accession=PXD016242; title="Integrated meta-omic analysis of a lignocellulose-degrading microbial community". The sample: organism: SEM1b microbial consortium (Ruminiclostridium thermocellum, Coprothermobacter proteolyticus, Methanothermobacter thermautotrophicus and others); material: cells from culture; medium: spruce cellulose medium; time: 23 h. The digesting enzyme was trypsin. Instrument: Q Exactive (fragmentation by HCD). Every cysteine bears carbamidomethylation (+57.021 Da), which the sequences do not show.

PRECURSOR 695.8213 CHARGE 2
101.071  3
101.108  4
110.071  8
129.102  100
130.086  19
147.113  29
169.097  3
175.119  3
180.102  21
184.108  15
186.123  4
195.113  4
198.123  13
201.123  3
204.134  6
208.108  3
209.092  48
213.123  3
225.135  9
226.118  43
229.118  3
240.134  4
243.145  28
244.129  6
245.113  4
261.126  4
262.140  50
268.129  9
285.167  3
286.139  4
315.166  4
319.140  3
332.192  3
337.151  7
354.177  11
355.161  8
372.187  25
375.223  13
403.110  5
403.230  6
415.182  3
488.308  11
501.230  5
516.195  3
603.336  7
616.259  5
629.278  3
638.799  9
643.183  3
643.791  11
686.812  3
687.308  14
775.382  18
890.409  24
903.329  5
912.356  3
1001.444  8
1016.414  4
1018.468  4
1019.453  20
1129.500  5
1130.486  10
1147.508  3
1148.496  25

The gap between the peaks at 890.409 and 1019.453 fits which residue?
The spacing comes out at 129.044. That corresponds to glutamate (E), residue mass 129.043.

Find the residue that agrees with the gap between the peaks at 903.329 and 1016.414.
The spacing comes out at 113.085. That corresponds to leucine or isoleucine (L/I), residue mass 113.084.

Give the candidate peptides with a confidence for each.
NKEEN(deam)GN(deam)DLIDK
Estimated confidence: 0.99

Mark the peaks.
[(147.113, "y1 +K"), (262.140, "y2 +D"), (375.223, "y3 +I"), (488.308, "y4 +L"), (603.336, "y5 +D"), (775.382, "y7 +GN(deam)"), (890.409, "y8 +N(deam)"), (1019.453, "y9 +E"), (1148.496, "y10 +E"), (638.799, "y11^2 +K"), (243.145, "b2 +NK"), (372.187, "b3 +E"), (501.230, "b4 +E"), (616.259, "b5 +N(deam)"), (903.329, "b8 +GN(deam)D"), (1016.414, "b9 +L"), (1129.500, "b10 +I"), (129.102, "y1-H2O"), (130.086, "y1-NH3"), (244.129, "y2-H2O"), (245.113, "y2-NH3"), (1001.444, "y9-H2O"), (1130.486, "y10-H2O"), (225.135, "b2-H2O"), (226.118, "b2-NH3"), (354.177, "b3-H2O"), (355.161, "b3-NH3"), (686.812, "precursor-H2O^2"), (687.308, "precursor-NH3^2"), (201.123, "DL-CO internal"), (229.118, "DL internal"), (403.110, "N(deam)GN(deam)D internal"), (101.108, "Imm-K")]